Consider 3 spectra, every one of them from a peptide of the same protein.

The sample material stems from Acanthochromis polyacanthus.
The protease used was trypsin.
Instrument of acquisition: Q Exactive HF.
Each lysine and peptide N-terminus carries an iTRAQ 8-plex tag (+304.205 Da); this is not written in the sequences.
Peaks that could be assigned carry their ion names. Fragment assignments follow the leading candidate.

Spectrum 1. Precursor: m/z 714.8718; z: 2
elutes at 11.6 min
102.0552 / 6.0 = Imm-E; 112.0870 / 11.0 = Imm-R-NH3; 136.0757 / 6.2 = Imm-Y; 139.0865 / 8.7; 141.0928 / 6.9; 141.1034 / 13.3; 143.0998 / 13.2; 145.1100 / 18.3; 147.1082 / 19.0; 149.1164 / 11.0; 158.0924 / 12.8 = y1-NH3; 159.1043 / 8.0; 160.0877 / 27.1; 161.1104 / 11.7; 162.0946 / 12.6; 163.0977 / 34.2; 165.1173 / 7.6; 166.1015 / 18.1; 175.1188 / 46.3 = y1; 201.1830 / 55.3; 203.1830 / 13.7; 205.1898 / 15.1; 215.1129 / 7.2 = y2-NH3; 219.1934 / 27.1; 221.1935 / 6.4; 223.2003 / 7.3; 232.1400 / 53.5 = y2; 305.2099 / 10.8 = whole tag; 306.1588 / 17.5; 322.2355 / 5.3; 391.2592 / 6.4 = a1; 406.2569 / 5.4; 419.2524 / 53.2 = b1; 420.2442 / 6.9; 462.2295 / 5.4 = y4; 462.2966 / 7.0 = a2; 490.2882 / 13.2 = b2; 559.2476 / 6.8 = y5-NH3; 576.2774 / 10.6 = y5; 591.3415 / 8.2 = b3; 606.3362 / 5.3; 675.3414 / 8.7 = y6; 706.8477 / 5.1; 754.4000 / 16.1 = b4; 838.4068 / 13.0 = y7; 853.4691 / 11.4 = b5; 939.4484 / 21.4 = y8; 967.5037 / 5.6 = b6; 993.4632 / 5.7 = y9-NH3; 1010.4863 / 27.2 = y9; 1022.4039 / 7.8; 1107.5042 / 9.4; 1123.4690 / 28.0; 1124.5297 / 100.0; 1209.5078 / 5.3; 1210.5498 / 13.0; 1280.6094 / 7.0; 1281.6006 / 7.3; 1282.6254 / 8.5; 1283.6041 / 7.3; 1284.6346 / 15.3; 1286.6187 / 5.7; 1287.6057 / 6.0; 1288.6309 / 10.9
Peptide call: NATYVNTEGR
Est. probability: 99%
Runners-up: none in contention

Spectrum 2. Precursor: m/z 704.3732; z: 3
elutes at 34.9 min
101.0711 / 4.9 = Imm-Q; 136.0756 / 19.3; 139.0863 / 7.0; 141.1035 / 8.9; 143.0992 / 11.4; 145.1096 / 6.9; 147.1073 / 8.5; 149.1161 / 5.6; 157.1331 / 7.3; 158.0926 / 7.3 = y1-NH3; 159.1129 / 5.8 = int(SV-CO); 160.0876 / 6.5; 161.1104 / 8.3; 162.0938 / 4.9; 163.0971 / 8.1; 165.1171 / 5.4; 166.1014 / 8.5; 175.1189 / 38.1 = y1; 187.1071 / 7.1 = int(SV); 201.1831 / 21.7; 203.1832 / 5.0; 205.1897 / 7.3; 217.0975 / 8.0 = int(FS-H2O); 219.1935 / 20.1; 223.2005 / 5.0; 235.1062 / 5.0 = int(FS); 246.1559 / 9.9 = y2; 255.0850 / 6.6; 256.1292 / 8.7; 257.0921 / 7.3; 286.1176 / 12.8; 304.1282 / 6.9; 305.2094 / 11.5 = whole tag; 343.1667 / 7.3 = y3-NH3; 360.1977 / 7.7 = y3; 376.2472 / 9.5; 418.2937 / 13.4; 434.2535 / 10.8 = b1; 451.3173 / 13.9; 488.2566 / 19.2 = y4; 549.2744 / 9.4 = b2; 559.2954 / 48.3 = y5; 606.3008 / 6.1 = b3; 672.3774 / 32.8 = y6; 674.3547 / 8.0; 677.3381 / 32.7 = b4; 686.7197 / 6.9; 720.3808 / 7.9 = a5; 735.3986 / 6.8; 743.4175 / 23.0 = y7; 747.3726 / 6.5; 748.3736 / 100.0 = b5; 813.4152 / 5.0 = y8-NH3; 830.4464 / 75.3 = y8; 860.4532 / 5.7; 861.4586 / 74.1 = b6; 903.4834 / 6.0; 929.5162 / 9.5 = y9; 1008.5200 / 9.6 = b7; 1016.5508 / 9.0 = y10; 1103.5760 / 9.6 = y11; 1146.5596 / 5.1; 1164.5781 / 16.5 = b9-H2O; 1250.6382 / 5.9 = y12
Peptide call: EDGAAIFSSVSAIAQNAR
Est. probability: 99%
Runners-up: none in contention

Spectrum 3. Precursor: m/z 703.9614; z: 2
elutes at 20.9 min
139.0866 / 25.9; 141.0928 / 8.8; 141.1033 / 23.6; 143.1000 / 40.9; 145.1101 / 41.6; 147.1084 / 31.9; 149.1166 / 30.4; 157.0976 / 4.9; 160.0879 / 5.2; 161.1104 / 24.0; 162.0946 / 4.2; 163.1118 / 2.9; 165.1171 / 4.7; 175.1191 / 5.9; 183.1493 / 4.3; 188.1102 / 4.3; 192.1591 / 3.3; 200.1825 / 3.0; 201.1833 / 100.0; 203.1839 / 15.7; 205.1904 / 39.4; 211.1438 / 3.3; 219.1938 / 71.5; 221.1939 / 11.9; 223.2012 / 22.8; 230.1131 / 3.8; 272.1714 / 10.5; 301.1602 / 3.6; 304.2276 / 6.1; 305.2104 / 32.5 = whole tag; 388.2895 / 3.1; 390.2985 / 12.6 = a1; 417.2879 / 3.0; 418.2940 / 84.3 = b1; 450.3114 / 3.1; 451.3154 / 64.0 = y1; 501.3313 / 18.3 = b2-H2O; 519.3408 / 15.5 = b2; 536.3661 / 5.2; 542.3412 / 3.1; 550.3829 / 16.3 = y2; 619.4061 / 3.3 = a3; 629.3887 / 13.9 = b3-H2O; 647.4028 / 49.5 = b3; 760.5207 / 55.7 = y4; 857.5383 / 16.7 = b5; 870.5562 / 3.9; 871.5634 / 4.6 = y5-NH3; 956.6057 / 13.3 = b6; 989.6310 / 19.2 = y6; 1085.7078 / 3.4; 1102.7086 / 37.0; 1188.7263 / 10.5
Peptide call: LTQPLVK
Est. probability: 98%
Runners-up: none in contention

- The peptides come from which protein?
  NADH-ubiquinone oxidoreductase 75 kDa subunit, mitochondrial (A0A3Q1FZ46).

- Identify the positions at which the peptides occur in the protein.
  LTQPLVK (306-312), EDGAAIFSSVSAIAQNAR (488-505), NATYVNTEGR (597-606).

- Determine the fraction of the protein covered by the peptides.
  Sequence coverage: 35/731 residues, 5%.